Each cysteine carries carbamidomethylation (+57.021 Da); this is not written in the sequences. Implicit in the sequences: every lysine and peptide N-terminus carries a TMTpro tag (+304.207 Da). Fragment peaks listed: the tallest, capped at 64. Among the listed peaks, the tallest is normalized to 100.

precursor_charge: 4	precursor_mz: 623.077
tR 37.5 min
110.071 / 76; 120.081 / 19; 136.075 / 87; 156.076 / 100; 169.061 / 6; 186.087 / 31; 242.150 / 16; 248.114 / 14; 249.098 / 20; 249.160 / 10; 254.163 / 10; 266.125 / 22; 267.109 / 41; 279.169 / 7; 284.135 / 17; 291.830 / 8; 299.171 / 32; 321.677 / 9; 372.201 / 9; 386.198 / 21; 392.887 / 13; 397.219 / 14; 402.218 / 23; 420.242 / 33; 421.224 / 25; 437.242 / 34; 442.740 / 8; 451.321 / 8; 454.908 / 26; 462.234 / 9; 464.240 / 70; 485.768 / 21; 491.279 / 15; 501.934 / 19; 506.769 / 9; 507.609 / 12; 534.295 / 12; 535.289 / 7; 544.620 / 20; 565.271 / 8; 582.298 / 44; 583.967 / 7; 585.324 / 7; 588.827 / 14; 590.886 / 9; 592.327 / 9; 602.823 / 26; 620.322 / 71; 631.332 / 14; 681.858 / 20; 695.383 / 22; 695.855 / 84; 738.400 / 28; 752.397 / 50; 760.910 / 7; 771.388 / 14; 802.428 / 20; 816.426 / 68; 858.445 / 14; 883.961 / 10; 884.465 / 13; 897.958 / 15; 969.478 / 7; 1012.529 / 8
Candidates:
#1 DAEPRPPHGELQYLGQIQH - 99%
Mods: only the fixed ones
Calculated mass: 2488.2784 Da
Matched intensity: 77%
Bond coverage: 16 of 18
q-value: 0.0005
Source protein: Thymidylate synthase (TYMS, P04818)
Protein positions: 21-39
Peptide ends: one end was not made by the enzyme
Assignments:
110.071 / 76 imm. H; 120.081 / 19 ?; 136.075 / 87 imm. Y; 156.076 / 100 y1; 169.061 / 6 ?; 186.087 / 31 internal GQ; 242.150 / 16 internal LQ; 248.114 / 14 ?; 249.098 / 20 ?; 249.160 / 10 ?; 254.163 / 10 internal PR; 266.125 / 22 y2-H2O; 267.109 / 41 y2-NH3; 279.169 / 7 ?; 284.135 / 17 y2; 291.830 / 8 ?; 299.171 / 32 internal LGQ; 321.677 / 9 ?; 372.201 / 9 ?; 386.198 / 21 ?; 392.887 / 13 ?; 397.219 / 14 y3; 402.218 / 23 b8+++; 420.242 / 33 b1; 421.224 / 25 b9+++; 437.242 / 34 b5++; 442.740 / 8 ?; 451.321 / 8 ?; 454.908 / 26 ?; 462.234 / 9 internal QYLG; 464.240 / 70 b10+++; 485.768 / 21 b6++; 491.279 / 15 b2; 501.934 / 19 b11+++; 506.769 / 9 ?; 507.609 / 12 ?; 534.295 / 12 b7++; 535.289 / 7 ?; 544.620 / 20 b12+++; 565.271 / 8 y5-NH3; 582.298 / 44 y5; 583.967 / 7 ?; 585.324 / 7 internal PRPPH; 588.827 / 14 ?; 590.886 / 9 ?; 592.327 / 9 a3; 602.823 / 26 b8++; 620.322 / 71 b3; 631.332 / 14 b9++; 681.858 / 20 ?; 695.383 / 22 y6; 695.855 / 84 b10++; 738.400 / 28 ?; 752.397 / 50 b11++; 760.910 / 7 ?; 771.388 / 14 ?; 802.428 / 20 ?; 816.426 / 68 b12++; 858.445 / 14 y7; 883.961 / 10 ?; 884.465 / 13 ?; 897.958 / 15 b13++; 969.478 / 7 y8-NH3; 1012.529 / 8 ?

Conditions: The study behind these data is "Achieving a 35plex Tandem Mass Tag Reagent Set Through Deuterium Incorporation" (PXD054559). organism=Homo sapiens. Sample details: material: cells. Peptides were produced with trypsin as the protease. Precursor fragmentation: HCD.